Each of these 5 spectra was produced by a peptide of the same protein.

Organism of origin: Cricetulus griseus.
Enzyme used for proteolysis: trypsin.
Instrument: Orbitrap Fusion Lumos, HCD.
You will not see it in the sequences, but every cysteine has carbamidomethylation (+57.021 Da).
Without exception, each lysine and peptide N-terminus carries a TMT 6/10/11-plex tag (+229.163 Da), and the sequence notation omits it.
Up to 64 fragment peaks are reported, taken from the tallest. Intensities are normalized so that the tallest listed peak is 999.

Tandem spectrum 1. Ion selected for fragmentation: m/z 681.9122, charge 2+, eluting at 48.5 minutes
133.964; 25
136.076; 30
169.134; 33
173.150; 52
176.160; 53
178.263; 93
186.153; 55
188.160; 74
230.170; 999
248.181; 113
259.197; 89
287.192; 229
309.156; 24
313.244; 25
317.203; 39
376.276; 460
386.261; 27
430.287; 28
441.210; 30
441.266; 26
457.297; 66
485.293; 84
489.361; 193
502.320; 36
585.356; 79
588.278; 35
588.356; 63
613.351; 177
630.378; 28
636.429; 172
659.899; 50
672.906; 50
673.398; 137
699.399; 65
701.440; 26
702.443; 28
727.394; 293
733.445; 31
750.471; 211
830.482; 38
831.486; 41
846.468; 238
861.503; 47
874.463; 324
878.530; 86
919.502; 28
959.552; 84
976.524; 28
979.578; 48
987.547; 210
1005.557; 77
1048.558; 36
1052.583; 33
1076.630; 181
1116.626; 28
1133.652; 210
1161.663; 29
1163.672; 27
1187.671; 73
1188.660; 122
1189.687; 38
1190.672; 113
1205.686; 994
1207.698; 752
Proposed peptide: GPTQNFIK
P(correct): 0.99
Interpreted peaks:
133.964; 25 "n/a"
136.076; 30 "n/a"
169.134; 33 "n/a"
173.150; 52 "n/a"
176.160; 53 "n/a"
178.263; 93 "n/a"
186.153; 55 "n/a"
188.160; 74 "n/a"
230.170; 999 "tag ion"
248.181; 113 "n/a"
259.197; 89 "a1"
287.192; 229 "b1"
309.156; 24 "n/a"
313.244; 25 "n/a"
317.203; 39 "n/a"
376.276; 460 "y1"
386.261; 27 "n/a"
430.287; 28 "n/a"
441.210; 30 "int(PTQN)"
441.266; 26 "n/a"
457.297; 66 "a3"
485.293; 84 "b3"
489.361; 193 "y2"
502.320; 36 "n/a"
585.356; 79 "a4"
588.278; 35 "int(PTQNF)"
588.356; 63 "n/a"
613.351; 177 "b4"
630.378; 28 "n/a"
636.429; 172 "y3"
659.899; 50 "n/a"
672.906; 50 "precursor-H2O^2+"
673.398; 137 "precursor-NH3^2+"
699.399; 65 "a5"
701.440; 26 "n/a"
702.443; 28 "n/a"
727.394; 293 "b5"
733.445; 31 "y4-NH3"
750.471; 211 "y4"
830.482; 38 "n/a"
831.486; 41 "n/a"
846.468; 238 "a6"
861.503; 47 "y5-NH3"
874.463; 324 "b6"
878.530; 86 "y5"
919.502; 28 "n/a"
959.552; 84 "a7"
976.524; 28 "n/a"
979.578; 48 "y6"
987.547; 210 "b7"
1005.557; 77 "n/a"
1048.558; 36 "n/a"
1052.583; 33 "n/a"
1076.630; 181 "y7"
1116.626; 28 "n/a"
1133.652; 210 "n/a"
1161.663; 29 "n/a"
1163.672; 27 "n/a"
1187.671; 73 "n/a"
1188.660; 122 "n/a"
1189.687; 38 "n/a"
1190.672; 113 "n/a"
1205.686; 994 "n/a"
1207.698; 752 "n/a"

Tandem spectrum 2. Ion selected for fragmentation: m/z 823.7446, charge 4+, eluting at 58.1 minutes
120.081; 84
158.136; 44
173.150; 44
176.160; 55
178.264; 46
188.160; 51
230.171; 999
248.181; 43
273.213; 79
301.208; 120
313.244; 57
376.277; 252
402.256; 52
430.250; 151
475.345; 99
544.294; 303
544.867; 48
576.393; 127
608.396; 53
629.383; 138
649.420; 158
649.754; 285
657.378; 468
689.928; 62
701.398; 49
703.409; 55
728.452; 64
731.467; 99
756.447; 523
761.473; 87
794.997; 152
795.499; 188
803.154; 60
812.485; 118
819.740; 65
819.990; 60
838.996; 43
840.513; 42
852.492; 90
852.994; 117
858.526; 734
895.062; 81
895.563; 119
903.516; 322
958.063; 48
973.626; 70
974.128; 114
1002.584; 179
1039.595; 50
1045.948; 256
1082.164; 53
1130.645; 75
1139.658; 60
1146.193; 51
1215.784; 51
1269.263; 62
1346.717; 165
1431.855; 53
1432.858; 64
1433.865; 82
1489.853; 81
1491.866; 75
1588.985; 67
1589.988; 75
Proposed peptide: AENLVFVQTDKPIYKPGQTVK
P(correct): 0.99
Interpreted peaks:
120.081; 84 "Imm-F"
158.136; 44 "n/a"
173.150; 44 "n/a"
176.160; 55 "n/a"
178.264; 46 "n/a"
188.160; 51 "n/a"
230.171; 999 "tag ion"
248.181; 43 "n/a"
273.213; 79 "a1"
301.208; 120 "b1"
313.244; 57 "n/a"
376.277; 252 "y1"
402.256; 52 "a2"
430.250; 151 "b2"
475.345; 99 "y2"
544.294; 303 "b3"
544.867; 48 "n/a"
576.393; 127 "y3"
608.396; 53 "y7^2+"
629.383; 138 "a4"
649.420; 158 "y11^3+"
649.754; 285 "y11^3+ 13C"
657.378; 468 "b4"
689.928; 62 "y8^2+"
701.398; 49 "n/a"
703.409; 55 "n/a"
728.452; 64 "a5"
731.467; 99 "int(KPIY)"
756.447; 523 "b5"
761.473; 87 "y5"
794.997; 152 "y10^2+"
795.499; 188 "y10^2+ 13C"
803.154; 60 "n/a"
812.485; 118 "n/a"
819.740; 65 "n/a"
819.990; 60 "n/a"
838.996; 43 "n/a"
840.513; 42 "y6-H2O"
852.492; 90 "b11^2+"
852.994; 117 "b11^2+ 13C"
858.526; 734 "y6"
895.062; 81 "n/a"
895.563; 119 "n/a"
903.516; 322 "b6"
958.063; 48 "n/a"
973.626; 70 "y11^2+"
974.128; 114 "y11^2+ 13C"
1002.584; 179 "b7"
1039.595; 50 "n/a"
1045.948; 256 "n/a"
1082.164; 53 "n/a"
1130.645; 75 "b8"
1139.658; 60 "n/a"
1146.193; 51 "n/a"
1215.784; 51 "y7"
1269.263; 62 "n/a"
1346.717; 165 "b10"
1431.855; 53 "y19^2+"
1432.858; 64 "n/a"
1433.865; 82 "n/a"
1489.853; 81 "n/a"
1491.866; 75 "n/a"
1588.985; 67 "y10"
1589.988; 75 "y10 13C"

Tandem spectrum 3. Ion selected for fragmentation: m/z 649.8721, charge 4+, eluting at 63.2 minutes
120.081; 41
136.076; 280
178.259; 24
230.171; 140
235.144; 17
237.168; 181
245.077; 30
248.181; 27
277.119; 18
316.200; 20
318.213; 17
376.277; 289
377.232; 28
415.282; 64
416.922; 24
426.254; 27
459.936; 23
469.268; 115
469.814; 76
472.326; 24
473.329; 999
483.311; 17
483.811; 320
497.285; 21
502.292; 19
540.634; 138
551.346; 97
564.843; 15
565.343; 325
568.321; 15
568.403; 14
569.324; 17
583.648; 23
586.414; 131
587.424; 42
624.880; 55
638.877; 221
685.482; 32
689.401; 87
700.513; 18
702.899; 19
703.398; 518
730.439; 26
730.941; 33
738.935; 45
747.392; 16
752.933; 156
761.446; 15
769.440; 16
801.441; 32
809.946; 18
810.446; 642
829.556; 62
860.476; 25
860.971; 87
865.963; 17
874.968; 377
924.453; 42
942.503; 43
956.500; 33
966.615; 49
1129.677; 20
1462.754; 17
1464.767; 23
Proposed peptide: KIEHYFEVDEYVLPK
P(correct): 0.99
Interpreted peaks:
120.081; 41 "Imm-F"
136.076; 280 "Imm-Y"
178.259; 24 "n/a"
230.171; 140 "tag ion"
235.144; 17 "n/a"
237.168; 181 "y2^2+"
245.077; 30 "int(DE)"
248.181; 27 "n/a"
277.119; 18 "int(FE)"
316.200; 20 "n/a"
318.213; 17 "n/a"
376.277; 289 "y1"
377.232; 28 "b5^3+"
415.282; 64 "b3^2+"
416.922; 24 "n/a"
426.254; 27 "b6^3+"
459.936; 23 "n/a"
469.268; 115 "b7^3+"
469.814; 76 "n/a"
472.326; 24 "n/a"
473.329; 999 "y2"
483.311; 17 "n/a"
483.811; 320 "b4^2+"
497.285; 21 "n/a"
502.292; 19 "b8^3+"
540.634; 138 "b9^3+"
551.346; 97 "n/a"
564.843; 15 "n/a"
565.343; 325 "b5^2+"
568.321; 15 "n/a"
568.403; 14 "y3-H2O"
569.324; 17 "n/a"
583.648; 23 "b10^3+"
586.414; 131 "y3"
587.424; 42 "b1"
624.880; 55 "n/a"
638.877; 221 "b6^2+"
685.482; 32 "y4"
689.401; 87 "n/a"
700.513; 18 "b2"
702.899; 19 "n/a"
703.398; 518 "b7^2+"
730.439; 26 "n/a"
730.941; 33 "n/a"
738.935; 45 "n/a"
747.392; 16 "n/a"
752.933; 156 "b8^2+"
761.446; 15 "n/a"
769.440; 16 "n/a"
801.441; 32 "b9-H2O^2+"
809.946; 18 "n/a"
810.446; 642 "b9^2+"
829.556; 62 "b3"
860.476; 25 "n/a"
860.971; 87 "n/a"
865.963; 17 "b10-H2O^2+"
874.968; 377 "b10^2+"
924.453; 42 "n/a"
942.503; 43 "n/a"
956.500; 33 "b11^2+"
966.615; 49 "b4"
1129.677; 20 "b5"
1462.754; 17 "n/a"
1464.767; 23 "n/a"

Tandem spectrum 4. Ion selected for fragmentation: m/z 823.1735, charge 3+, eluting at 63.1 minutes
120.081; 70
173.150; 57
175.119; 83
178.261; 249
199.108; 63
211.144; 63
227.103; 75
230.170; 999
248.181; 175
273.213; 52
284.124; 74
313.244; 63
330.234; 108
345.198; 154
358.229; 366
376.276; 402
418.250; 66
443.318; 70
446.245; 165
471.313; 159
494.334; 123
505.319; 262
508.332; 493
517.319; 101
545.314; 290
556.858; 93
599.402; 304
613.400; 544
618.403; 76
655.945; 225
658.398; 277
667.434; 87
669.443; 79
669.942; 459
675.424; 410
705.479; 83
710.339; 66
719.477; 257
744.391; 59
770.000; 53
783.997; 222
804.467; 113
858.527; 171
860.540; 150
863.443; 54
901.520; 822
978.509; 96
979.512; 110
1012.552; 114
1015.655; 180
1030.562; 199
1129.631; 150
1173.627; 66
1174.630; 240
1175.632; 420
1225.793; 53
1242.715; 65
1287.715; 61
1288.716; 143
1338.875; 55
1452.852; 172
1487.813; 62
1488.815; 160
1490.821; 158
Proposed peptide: DTVIKPLLVEPEGIEK
P(correct): 0.99
Interpreted peaks:
120.081; 70 "n/a"
173.150; 57 "n/a"
175.119; 83 "n/a"
178.261; 249 "n/a"
199.108; 63 "int(EP-CO)"
211.144; 63 "int(PL)"
227.103; 75 "int(EP)"
230.170; 999 "tag ion"
248.181; 175 "n/a"
273.213; 52 "n/a"
284.124; 74 "int(PEG)"
313.244; 63 "n/a"
330.234; 108 "n/a"
345.198; 154 "b1"
358.229; 366 "n/a"
376.276; 402 "y1"
418.250; 66 "a2"
443.318; 70 "n/a"
446.245; 165 "b2"
471.313; 159 "n/a"
494.334; 123 "n/a"
505.319; 262 "y2"
508.332; 493 "b5^2+"
517.319; 101 "a3"
545.314; 290 "b3"
556.858; 93 "b6^2+"
599.402; 304 "n/a"
613.400; 544 "b7^2+"
618.403; 76 "y3"
655.945; 225 "n/a"
658.398; 277 "b4"
667.434; 87 "n/a"
669.443; 79 "n/a"
669.942; 459 "b8^2+"
675.424; 410 "y4"
705.479; 83 "n/a"
710.339; 66 "n/a"
719.477; 257 "b9^2+"
744.391; 59 "n/a"
770.000; 53 "n/a"
783.997; 222 "b10^2+"
804.467; 113 "y5"
858.527; 171 "n/a"
860.540; 150 "n/a"
863.443; 54 "n/a"
901.520; 822 "y6"
978.509; 96 "n/a"
979.512; 110 "n/a"
1012.552; 114 "y7-H2O"
1015.655; 180 "b5"
1030.562; 199 "y7"
1129.631; 150 "y8"
1173.627; 66 "n/a"
1174.630; 240 "n/a"
1175.632; 420 "n/a"
1225.793; 53 "b7"
1242.715; 65 "y9"
1287.715; 61 "n/a"
1288.716; 143 "n/a"
1338.875; 55 "b8"
1452.852; 172 "y11"
1487.813; 62 "n/a"
1488.815; 160 "n/a"
1490.821; 158 "n/a"

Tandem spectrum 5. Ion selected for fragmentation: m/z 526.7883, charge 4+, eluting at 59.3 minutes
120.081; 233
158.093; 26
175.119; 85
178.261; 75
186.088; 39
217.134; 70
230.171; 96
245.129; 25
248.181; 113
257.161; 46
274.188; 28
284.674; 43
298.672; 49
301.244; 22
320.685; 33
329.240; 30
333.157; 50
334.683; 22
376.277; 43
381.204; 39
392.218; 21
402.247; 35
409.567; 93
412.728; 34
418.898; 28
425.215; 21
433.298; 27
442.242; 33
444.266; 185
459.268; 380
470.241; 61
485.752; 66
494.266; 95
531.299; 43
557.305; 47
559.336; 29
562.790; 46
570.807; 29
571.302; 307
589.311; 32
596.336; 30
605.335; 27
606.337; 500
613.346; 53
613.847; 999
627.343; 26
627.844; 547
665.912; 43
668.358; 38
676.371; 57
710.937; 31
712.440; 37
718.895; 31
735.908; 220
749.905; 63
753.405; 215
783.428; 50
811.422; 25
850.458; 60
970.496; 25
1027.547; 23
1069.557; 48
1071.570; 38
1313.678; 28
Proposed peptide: VDSHYRPGLPFFGQVR
P(correct): 0.99
Interpreted peaks:
120.081; 233 "Imm-F"
158.093; 26 "y1-NH3"
175.119; 85 "y1"
178.261; 75 "n/a"
186.088; 39 "int(GQ)"
217.134; 70 "int(PF-CO)"
230.171; 96 "tag ion"
245.129; 25 "int(PF)"
248.181; 113 "n/a"
257.161; 46 "y2-NH3"
274.188; 28 "y2"
284.674; 43 "n/a"
298.672; 49 "n/a"
301.244; 22 "a1"
320.685; 33 "n/a"
329.240; 30 "b1"
333.157; 50 "int(FGQ)"
334.683; 22 "b4^2+"
376.277; 43 "n/a"
381.204; 39 "b8^3+"
392.218; 21 "n/a"
402.247; 35 "y3"
409.567; 93 "n/a"
412.728; 34 "n/a"
418.898; 28 "b9^3+"
425.215; 21 "n/a"
433.298; 27 "n/a"
442.242; 33 "y4-NH3"
444.266; 185 "b2"
459.268; 380 "y4"
470.241; 61 "n/a"
485.752; 66 "b6-NH3^2+"
494.266; 95 "b6^2+"
531.299; 43 "b3"
557.305; 47 "n/a"
559.336; 29 "n/a"
562.790; 46 "b8-NH3^2+"
570.807; 29 "n/a"
571.302; 307 "b8^2+"
589.311; 32 "y5-NH3"
596.336; 30 "n/a"
605.335; 27 "n/a"
606.337; 500 "y5"
613.346; 53 "n/a"
613.847; 999 "n/a"
627.343; 26 "n/a"
627.844; 547 "b9^2+"
665.912; 43 "n/a"
668.358; 38 "b4"
676.371; 57 "b10^2+"
710.937; 31 "n/a"
712.440; 37 "n/a"
718.895; 31 "y12^2+"
735.908; 220 "n/a"
749.905; 63 "b11^2+"
753.405; 215 "y6"
783.428; 50 "n/a"
811.422; 25 "n/a"
850.458; 60 "y7"
970.496; 25 "b6-NH3"
1027.547; 23 "n/a"
1069.557; 48 "n/a"
1071.570; 38 "n/a"
1313.678; 28 "n/a"

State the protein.
PZP, alpha-2-macroglobulin like (LOC100761806, A0A8C2MXY6).

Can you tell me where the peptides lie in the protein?
GPTQNFIK (106-113), AENLVFVQTDKPIYKPGQTVK (122-142), KIEHYFEVDEYVLPK (209-223), VDSHYRPGLPFFGQVR (351-366), DTVIKPLLVEPEGIEK (894-909).

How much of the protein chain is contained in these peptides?
5% of the sequence (76 out of 1476 residues).